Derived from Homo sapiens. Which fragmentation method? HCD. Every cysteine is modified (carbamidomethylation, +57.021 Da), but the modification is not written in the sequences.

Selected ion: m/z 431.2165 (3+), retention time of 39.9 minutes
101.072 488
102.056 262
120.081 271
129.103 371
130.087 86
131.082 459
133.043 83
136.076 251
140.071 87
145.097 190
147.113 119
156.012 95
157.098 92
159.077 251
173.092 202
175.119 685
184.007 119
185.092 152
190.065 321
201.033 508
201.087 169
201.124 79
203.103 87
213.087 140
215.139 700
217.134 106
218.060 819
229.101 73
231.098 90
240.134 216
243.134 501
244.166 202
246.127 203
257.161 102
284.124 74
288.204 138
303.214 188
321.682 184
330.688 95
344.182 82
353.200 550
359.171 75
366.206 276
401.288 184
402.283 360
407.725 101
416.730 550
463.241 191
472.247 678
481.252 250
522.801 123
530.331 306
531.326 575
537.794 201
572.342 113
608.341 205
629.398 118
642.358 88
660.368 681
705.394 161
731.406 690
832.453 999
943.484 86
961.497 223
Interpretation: GCLETAEEVKR, probability 0.99
Precursor error: +3.0 ppm | Matched intensity: 62% | Bonds covered: 9 of 10 | Protein match: Myosin-9 (MYH9, P35579) | Observed mass: 1290.628 Da | Order not shown by the fragments: G1-C2
Fragment matches:
y1	175.12
y2	303.21
y3	402.28
y4	531.33
y5	660.37
y5^2+	330.69
y6	731.41
y6^2+	366.21
y7	832.45
y7^2+	416.73
y8	961.50
y8^2+	481.25
y9^2+	537.79
b2	218.06
y4-H2O^2+	257.16
y5-H2O	642.36
y5-H2O^2+	321.68
y7-H2O^2+	407.73
y8-H2O	943.48
y8-H2O^2+	472.25
a2	190.07
internal TA-CO	145.10
internal TA	173.09
internal AE	201.09
internal ET-CO	203.10
internal ET-H2O	213.09
internal LE-CO	215.14
internal ET	231.10
internal LE	243.13
internal LET	344.18
immonium E	102.06
immonium C(cam)	133.04